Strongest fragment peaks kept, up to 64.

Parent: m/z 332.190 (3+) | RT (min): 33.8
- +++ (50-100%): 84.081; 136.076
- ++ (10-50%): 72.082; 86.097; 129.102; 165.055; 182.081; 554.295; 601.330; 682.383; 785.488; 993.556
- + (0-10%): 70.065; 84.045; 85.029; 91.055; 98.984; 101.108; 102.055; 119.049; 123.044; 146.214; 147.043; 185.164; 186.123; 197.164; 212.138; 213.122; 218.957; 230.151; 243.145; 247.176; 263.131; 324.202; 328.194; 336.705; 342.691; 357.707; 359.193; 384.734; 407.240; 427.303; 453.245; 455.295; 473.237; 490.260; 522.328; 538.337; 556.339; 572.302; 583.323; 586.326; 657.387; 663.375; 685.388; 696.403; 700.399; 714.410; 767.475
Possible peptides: {"KTEGGKVLY": "99%"}
Monoisotopic mass: 993.5495 Da
Bonds covered: 6 of 8
Measured neutral mass: 993.548 Da
Order not fixed by the main ion series: K1-T2
Interpreted peaks: imm(V) = 72.082, imm(E-H2O) = 84.045, imm(K-NH3) = 84.081, imm(L/I) = 86.097, a1 = 101.108, imm(E) = 102.055, imm(Y) = 136.076, y1 = 182.081, int(GK) = 186.123, b2-H2O = 212.138, b2-NH3 = 213.122, b2 = 230.151, int(GGK) = 243.145, b3 = 359.193, b8++ = 407.240, b5 = 473.237, y4 = 522.328, b6-H2O = 583.323, b6 = 601.330, b7-H2O = 682.383, b7 = 700.399

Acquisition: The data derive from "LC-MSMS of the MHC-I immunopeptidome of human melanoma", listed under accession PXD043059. organism=Homo sapiens. Sample details: extract: MHC class I immunoprecipitated peptides. No enzymatic digestion preceded the measurement of these peptides. MS/MS acquired on orbitrap.